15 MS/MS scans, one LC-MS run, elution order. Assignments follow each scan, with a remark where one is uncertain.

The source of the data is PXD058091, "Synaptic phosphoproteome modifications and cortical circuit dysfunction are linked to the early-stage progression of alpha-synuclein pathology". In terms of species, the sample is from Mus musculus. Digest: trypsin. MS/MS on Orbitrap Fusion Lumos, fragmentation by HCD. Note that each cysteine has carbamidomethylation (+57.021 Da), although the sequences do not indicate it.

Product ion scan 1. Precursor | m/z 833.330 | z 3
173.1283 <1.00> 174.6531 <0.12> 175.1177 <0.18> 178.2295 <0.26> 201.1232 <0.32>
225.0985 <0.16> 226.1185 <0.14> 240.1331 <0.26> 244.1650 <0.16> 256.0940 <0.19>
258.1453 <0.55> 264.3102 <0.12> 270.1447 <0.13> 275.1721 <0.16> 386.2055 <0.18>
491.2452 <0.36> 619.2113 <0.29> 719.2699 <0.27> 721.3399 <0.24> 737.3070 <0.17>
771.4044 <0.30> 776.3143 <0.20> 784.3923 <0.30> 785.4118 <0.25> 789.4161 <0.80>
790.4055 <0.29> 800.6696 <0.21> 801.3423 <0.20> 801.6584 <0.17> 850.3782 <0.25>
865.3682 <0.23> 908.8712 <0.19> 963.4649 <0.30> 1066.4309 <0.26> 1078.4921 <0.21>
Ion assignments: 275.1721 y2, 491.2452 y4, 721.3399 y6, 850.3782 y7, 963.4649 y8, 1078.4921 y9, 201.1232 b2, 258.1453 y2-17, 386.2055 y3-18, 270.1447 b3-98, 719.2699 b13-98^2, 173.1283 a2, 800.6696 parent-98^3, 225.0985 internal SH
ID: TVS(ph)GEESHCESHDLETESEQK 0.35; or TVSGEES(ph)HCESHDLETESEQK 0.25; or TVSGEESHCES(ph)HDLETESEQK 0.25
These differ only in where the modification sits.
Species: Mus musculus

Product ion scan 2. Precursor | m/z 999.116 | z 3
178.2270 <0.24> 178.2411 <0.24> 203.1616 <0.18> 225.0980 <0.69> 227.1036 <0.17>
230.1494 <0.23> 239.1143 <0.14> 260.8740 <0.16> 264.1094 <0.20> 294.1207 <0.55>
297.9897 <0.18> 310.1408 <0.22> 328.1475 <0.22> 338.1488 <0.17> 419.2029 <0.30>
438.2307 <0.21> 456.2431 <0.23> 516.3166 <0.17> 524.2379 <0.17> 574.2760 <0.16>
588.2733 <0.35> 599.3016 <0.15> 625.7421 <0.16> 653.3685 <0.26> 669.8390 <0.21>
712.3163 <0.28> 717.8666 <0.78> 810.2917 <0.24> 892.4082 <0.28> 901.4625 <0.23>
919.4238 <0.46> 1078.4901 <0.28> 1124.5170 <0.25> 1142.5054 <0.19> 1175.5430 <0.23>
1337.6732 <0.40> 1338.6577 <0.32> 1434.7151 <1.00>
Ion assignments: 516.3166 y4, 653.3685 y5, 1337.6732 y11, 1434.7151 y12, 717.8666 y12^2, 225.0980 b2, 294.1207 b3-98, 810.2917 b7-98, 456.2431 internal PETK
ID: SHS(ph)PTHT(ph)PTPETKPPTEDELHQQIK 0.50; or SHS(ph)PTHTPT(ph)PETKPPTEDELHQQIK 0.20; or SHS(ph)PT(ph)HTPTPETKPPTEDELHQQIK 0.10; or SHS(ph)PTHTPTPET(ph)KPPTEDELHQQIK 0.05
These differ only in where the modification sits.
Species: Mus musculus

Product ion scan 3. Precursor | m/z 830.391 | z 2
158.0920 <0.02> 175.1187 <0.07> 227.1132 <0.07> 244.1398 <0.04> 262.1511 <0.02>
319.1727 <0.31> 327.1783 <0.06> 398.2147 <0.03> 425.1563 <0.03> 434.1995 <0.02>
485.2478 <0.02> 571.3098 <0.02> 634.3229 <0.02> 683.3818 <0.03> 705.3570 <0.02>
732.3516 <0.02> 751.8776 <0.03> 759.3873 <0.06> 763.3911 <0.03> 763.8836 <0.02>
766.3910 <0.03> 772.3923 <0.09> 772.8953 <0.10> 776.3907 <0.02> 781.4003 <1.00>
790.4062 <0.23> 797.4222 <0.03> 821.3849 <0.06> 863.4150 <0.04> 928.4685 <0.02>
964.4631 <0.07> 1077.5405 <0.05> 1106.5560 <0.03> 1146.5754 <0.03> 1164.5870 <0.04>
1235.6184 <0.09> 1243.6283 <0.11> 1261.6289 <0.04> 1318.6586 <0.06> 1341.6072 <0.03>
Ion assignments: 175.1187 y1, 262.1511 y2, 319.1727 y3, 434.1995 y4, 634.3229 y6, 705.3570 y7, 776.3907 y8, 863.4150 y9, 964.4631 y10, 1077.5405 y11, 1164.5870 y12, 1235.6184 y13, 244.1398 b2, 425.1563 b3, 1341.6072 b13, 158.0920 y1-17, 1146.5754 y12-18, 1318.6586 y14-98, 227.1132 b2-17, 327.1783 b3-98, 398.2147 b4-98, 485.2478 b5-98, 1243.6283 b13-98, 781.4003 parent-98^2, 821.3849 parent-18^2
ID: SRT(ph)ASLTSAASIDGSR 0.98
Calculated mass: 1658.7625 Da; Species: Mus musculus; Residues the ladder does not order: S1-R2, S11-I12

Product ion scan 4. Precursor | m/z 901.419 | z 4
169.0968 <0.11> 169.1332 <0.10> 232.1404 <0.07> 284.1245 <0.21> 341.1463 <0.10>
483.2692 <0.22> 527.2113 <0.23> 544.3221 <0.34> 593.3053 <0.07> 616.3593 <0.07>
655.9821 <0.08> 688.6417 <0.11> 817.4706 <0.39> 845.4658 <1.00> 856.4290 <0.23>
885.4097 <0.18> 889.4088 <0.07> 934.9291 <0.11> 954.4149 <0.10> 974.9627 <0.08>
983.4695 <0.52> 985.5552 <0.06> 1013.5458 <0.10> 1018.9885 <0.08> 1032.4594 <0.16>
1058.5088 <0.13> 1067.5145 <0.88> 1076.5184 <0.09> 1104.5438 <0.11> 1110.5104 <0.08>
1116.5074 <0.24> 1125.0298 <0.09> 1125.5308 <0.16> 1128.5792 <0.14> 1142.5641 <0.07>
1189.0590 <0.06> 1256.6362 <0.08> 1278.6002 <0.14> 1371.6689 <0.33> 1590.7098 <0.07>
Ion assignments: 232.1404 y2, 544.3221 y5, 954.4149 y9, 1032.4594 y19^2, 688.6417 y19^3, 1116.5074 y21^2, 483.2692 b5, 845.4658 b9, 1013.5458 b11, 1128.5792 b12, 593.3053 b13^2, 1256.6362 b14, 1371.6689 b15, 856.4290 y9-98, 885.4097 y17-98^2, 983.4695 y19-98^2, 1018.9885 y20-98^2, 1067.5145 y21-98^2, 1125.0298 y22-98^2, 1189.0590 y24-98^2, 817.4706 a9, 985.5552 a11, 169.0968 internal AP, 284.1245 internal PAD, 341.1463 internal PADG, 527.2113 internal PADGAD, 616.3593 internal PRPPPA, 1125.5308 y22-98^2 iso1
ID: ASAPRPPPAPADGADPAPVEESEARPDGEGS(ph)PSKGR 0.90
Calculated mass: 3601.6434 Da; Species: Mus musculus; Residues the ladder does not order: A1-R5, P6-A9, P10-A11, P16-A17, P18-D27, G28-S31, P32-K34, G35-R36

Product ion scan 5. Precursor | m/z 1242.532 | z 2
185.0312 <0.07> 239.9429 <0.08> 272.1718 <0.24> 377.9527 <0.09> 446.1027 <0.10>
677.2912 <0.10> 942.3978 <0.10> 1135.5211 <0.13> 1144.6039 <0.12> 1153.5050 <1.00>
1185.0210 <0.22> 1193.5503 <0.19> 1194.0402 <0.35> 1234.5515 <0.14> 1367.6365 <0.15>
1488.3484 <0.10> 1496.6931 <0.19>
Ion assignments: 272.1718 y2, 1153.5050 y10, 1367.6365 y12, 677.2912 b6-98, 1193.5503 parent-98^2
ID: KYSNS(ph)DNVETIPNSGHMEEPR 0.45; or KYS(ph)NSDNVETIPNSGHMEEPR 0.40
These differ only in where the modification sits.
Species: Mus musculus

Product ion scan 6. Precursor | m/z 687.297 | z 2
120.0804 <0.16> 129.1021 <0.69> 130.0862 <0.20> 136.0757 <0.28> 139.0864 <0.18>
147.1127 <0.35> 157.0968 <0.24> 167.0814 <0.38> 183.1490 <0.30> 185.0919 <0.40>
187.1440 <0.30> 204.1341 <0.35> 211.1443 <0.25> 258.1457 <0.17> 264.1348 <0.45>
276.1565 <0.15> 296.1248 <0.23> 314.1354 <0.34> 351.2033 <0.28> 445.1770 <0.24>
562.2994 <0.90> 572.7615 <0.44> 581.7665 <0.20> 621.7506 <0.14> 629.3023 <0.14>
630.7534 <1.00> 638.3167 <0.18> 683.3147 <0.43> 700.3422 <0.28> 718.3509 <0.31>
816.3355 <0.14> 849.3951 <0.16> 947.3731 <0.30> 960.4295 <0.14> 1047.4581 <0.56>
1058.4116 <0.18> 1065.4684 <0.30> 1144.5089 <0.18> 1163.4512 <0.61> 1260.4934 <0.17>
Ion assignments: 147.1127 y1, 204.1341 y2, 351.2033 y3, 562.2994 y5, 816.3355 y7, 947.3731 y8, 1163.4512 y10, 1260.4934 y11, 630.7534 y11^2, 211.1443 b2, 129.1021 y1-18, 130.0862 y1-17, 718.3509 y7-98, 849.3951 y8-98, 1058.4116 y9-18, 1065.4684 y10-98, 581.7665 y11-98^2, 621.7506 y11-18^2, 183.1490 a2, 638.3167 parent-98^2, 157.0968 internal PS-28, 167.0814 internal PS-18, 185.0919 internal PS, 296.1248 internal PSE-18, 314.1354 internal PSE, 445.1770 internal PSEM, 120.0804 immonium F
ID: IPSEMSS(ph)PNFGK 0.70; or IPSEMS(ph)SPNFGK 0.30
These differ only in where the modification sits.
Species: Mus musculus

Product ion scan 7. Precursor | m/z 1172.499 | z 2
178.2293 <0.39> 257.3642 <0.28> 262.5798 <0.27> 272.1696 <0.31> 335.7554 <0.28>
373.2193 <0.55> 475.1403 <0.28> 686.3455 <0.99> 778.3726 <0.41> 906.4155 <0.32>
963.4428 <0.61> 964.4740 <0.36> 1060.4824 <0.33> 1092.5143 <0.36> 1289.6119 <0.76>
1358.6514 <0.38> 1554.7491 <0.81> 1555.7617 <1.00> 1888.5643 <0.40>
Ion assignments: 373.2193 y3, 686.3455 y6, 963.4428 y9, 1289.6119 y12, 1554.7491 y15-98, 1555.7617 y15-98 iso1
ID: SCDELSPVS(ph)PTQGGYPSEPTR 0.90
Calculated mass: 2342.9726 Da; Species: Mus musculus; Residues the ladder does not order: S1-S9, P10-Q12, G13-Y15, P16-E18, P19-R21

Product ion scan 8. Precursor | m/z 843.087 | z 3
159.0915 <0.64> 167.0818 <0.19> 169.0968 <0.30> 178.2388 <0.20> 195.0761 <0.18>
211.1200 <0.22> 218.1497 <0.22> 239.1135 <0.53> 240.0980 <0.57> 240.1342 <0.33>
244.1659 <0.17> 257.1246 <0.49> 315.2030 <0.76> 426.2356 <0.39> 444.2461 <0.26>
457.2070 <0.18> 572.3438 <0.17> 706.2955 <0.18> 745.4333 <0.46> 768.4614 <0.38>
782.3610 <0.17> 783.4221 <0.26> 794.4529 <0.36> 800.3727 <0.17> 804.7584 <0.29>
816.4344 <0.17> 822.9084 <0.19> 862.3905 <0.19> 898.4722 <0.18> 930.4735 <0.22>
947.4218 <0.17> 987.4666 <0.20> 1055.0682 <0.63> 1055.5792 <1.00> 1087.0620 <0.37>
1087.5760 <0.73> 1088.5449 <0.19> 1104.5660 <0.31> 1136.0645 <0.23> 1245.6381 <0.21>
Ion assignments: 218.1497 y2, 315.2030 y3, 444.2461 y4, 572.3438 y5, 768.4614 y7, 1136.0645 y19^2, 257.1246 b2, 426.2356 y4-18, 239.1135 b2-18, 240.0980 b2-17
ID: QQPYQM(ox)RPSLYALS(ph)PVKEPAK 0.80

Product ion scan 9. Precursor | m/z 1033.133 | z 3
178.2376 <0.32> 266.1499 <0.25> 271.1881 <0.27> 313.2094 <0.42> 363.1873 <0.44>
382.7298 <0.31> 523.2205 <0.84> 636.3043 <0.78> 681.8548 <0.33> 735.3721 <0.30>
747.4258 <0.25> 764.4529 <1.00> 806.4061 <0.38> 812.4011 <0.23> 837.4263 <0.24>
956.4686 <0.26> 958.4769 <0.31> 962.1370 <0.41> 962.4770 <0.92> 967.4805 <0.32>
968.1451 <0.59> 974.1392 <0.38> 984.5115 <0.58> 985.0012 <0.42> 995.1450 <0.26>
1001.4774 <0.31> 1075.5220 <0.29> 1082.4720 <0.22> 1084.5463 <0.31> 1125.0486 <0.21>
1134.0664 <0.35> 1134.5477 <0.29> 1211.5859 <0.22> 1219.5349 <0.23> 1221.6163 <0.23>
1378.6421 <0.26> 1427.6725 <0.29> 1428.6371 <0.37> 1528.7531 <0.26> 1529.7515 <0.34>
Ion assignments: 363.1873 y3, 523.2205 y4, 636.3043 y5, 735.3721 y6, 806.4061 y7, 1211.5859 y10, 1427.6725 y12, 313.2094 b2, 764.4529 b7-98, 382.7298 b7-98^2
ID: RRPVSVS(ph)PSSS(ph)QEISENQYAVICSEK 0.25; or RRPVSVS(ph)PSS(ph)SQEISENQYAVICSEK 0.20; or RRPVSVS(ph)PSSSQEIS(ph)ENQYAVICSEK 0.15; or RRPVSVS(ph)PS(ph)SSQEISENQYAVICSEK 0.15
These differ only in where the modification sits.

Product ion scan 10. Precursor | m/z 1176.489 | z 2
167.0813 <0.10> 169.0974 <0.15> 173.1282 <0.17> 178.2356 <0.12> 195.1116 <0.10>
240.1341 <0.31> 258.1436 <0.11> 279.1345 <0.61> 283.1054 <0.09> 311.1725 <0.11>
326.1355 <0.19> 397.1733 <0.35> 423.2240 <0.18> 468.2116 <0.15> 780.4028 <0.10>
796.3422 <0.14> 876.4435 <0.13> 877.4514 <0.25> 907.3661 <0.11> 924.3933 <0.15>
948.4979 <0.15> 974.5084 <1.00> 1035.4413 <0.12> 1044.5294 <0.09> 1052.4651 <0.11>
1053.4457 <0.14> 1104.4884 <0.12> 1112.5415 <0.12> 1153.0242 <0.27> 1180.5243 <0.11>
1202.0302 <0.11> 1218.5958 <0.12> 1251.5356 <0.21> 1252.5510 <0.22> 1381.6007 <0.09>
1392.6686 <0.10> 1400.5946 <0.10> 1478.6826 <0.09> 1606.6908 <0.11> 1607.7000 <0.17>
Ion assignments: 423.2240 y3, 796.3422 y6, 924.3933 y7, 1052.4651 y8, 1180.5243 y9, 1251.5356 y10, 1606.6908 y13, 258.1436 y2-18, 907.3661 y7-17, 1035.4413 y8-17, 173.1282 a2, 1607.7000 y13 iso1
ID: SLSSGFS(ph)PEEAQQQDEEFEK 0.60; or SLSS(ph)GFSPEEAQQQDEEFEK 0.10; or S(ph)LSSGFSPEEAQQQDEEFEK 0.10; or SLS(ph)SGFSPEEAQQQDEEFEK 0.05
These differ only in where the modification sits.
Species: Mus musculus

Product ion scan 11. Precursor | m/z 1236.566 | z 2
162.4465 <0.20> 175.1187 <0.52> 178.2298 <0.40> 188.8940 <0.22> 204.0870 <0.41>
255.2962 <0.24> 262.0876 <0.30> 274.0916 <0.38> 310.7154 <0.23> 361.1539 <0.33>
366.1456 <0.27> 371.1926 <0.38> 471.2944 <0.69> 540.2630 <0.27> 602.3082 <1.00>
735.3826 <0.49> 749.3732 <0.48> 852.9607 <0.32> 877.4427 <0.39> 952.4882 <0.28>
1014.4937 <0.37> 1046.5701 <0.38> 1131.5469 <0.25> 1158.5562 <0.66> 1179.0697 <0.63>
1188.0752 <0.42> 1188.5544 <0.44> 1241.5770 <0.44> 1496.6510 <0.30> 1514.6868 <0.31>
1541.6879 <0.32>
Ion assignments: 175.1187 y1, 602.3082 y5, 749.3732 y6, 877.4427 y7, 1014.4937 y8, 1158.5562 y10, 361.1539 b3, 1241.5770 y11-98
ID: SICTLQITDTT(ph)GSHQFPAMQR 0.30; or SICTLQIT(ph)DTTGSHQFPAMQR 0.20; or SICT(ph)LQITDTTGSHQFPAMQR 0.15; or SICTLQITDT(ph)TGSHQFPAMQR 0.15
These differ only in where the modification sits.

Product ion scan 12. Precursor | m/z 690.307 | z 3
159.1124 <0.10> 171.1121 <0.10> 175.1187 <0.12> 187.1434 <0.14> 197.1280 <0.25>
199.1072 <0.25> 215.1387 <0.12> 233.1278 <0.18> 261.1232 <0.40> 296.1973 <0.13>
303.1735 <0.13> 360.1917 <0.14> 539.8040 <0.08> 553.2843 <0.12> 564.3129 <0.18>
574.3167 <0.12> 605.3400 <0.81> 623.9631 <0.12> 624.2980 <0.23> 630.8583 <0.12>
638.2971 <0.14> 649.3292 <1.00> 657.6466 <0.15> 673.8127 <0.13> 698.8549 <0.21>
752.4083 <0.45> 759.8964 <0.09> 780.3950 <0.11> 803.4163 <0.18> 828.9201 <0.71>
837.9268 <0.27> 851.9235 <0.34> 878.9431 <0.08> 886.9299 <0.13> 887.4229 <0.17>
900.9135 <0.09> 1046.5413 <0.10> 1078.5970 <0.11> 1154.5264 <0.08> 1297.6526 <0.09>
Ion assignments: 175.1187 y1, 605.3400 y5, 303.1735 y5^2, 752.4083 y6, 1078.5970 y9, 539.8040 y9^2, 199.1072 b2, 574.3167 y10-98^2, 630.8583 y11-98^2, 759.8964 y13-98^2, 803.4163 y14-98^2, 171.1121 a2, 657.6466 parent-98^3
ID: TPS(ph)SEEIS(ph)PTKFPGLYR 0.85; or TPSS(ph)EEIS(ph)PTKFPGLYR 0.10; or T(ph)PSSEEIS(ph)PTKFPGLYR 0.05
These differ only in where the modification sits.
Calculated mass: 2067.8956 Da; Species: Mus musculus; Residues the ladder does not order: T1-P2, S3-S8, P9-K11, P13-Y16

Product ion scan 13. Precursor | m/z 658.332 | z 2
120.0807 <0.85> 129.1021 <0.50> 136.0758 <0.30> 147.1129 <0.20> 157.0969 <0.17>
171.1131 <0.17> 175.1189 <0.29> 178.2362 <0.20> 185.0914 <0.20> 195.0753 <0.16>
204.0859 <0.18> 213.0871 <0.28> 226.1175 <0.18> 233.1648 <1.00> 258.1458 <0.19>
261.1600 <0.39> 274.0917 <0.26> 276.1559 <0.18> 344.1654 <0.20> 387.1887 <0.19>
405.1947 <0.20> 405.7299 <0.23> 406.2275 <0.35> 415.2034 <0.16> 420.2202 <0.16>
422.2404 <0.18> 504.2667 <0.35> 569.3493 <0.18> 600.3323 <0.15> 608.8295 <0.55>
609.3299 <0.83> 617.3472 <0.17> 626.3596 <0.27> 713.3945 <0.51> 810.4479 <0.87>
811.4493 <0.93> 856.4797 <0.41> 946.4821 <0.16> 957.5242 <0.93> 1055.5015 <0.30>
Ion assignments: 147.1129 y1, 276.1559 y2, 405.1947 y3, 504.2667 y4, 617.3472 y5, 1055.5015 y9, 261.1600 b2, 129.1021 y1-18, 258.1458 y2-18, 387.1887 y3-18, 856.4797 y8-98, 957.5242 y9-98, 233.1648 a2, 120.0807 immonium F
ID: IFTGS(ph)LLVEEK 0.95
Calculated mass: 1314.6472 Da; Species: Mus musculus; Residues the ladder does not order: I1-F2, T3-L6

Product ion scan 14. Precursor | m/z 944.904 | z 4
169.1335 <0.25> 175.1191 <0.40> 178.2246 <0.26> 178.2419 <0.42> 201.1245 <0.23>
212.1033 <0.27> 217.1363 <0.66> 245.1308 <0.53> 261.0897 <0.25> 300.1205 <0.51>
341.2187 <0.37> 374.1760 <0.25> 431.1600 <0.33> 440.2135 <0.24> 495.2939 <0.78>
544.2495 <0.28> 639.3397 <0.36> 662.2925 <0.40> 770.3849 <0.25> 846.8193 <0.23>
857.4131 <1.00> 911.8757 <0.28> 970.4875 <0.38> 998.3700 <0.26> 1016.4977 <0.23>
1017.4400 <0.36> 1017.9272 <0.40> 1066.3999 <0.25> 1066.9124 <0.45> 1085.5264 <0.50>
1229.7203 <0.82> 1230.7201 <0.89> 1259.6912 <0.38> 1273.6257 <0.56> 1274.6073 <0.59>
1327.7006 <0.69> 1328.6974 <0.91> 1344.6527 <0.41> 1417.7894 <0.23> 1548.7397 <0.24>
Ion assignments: 175.1191 y1, 639.3397 y5, 770.3849 y6, 857.4131 y7, 970.4875 y8, 1085.5264 y9, 1273.6257 y11, 1344.6527 y12, 1548.7397 y14, 1066.3999 b22^2, 544.2495 b6-98, 998.3700 b10-98, 911.8757 b19-98^2, 212.1033 internal PGG
ID: SSSRGS(ph)SEAS(ph)PSRDASPGGPGGPGFASTDISMYTLSR 0.10; or SSS(ph)RGSSEAS(ph)PSRDASPGGPGGPGFASTDISMYTLSR 0.10; or SS(ph)SRGSSEAS(ph)PSRDASPGGPGGPGFASTDISMYTLSR 0.10; or S(ph)SSRGSSEAS(ph)PSRDASPGGPGGPGFASTDISMYTLSR 0.10
These differ only in where the modification sits.

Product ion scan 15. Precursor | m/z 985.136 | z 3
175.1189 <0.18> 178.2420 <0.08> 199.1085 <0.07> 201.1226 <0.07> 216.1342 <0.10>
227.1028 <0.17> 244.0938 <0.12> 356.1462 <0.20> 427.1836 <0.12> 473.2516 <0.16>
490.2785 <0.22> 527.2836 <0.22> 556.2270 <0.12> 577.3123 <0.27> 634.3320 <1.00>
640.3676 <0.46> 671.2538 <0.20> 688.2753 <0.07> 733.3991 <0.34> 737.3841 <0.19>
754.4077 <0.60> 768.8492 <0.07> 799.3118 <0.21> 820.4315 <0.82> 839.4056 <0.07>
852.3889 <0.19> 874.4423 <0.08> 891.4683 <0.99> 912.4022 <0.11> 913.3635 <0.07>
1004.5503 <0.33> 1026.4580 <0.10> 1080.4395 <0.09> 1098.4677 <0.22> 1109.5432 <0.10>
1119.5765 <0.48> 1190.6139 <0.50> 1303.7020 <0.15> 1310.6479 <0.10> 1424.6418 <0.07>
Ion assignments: 175.1189 y1, 490.2785 y4, 577.3123 y5, 634.3320 y6, 733.3991 y7, 820.4315 y8, 891.4683 y9, 1004.5503 y10, 1119.5765 y11, 1190.6139 y12, 1303.7020 y13, 216.1342 b2, 852.3889 b7, 473.2516 y4-17, 874.4423 y9-17, 199.1085 b2-17, 527.2836 b5-98, 640.3676 b6-98, 754.4077 b7-98, 1109.5432 b10-98, 1424.6418 b13-98, 227.1028 internal PE, 244.0938 internal DQ, 356.1462 internal PEE, 427.1836 internal PEEA, 556.2270 internal PEEAE, 671.2538 internal PEEAED
ID: SKT(ph)DLLNPEEAEDQLADIASVGSPFAR 0.85; or S(ph)KTDLLNPEEAEDQLADIASVGSPFAR 0.10
These differ only in where the modification sits.
Calculated mass: 2952.3754 Da; Species: Mus musculus; Residues the ladder does not order: S1-K2, T3-N7, P8-Q14, P24-A26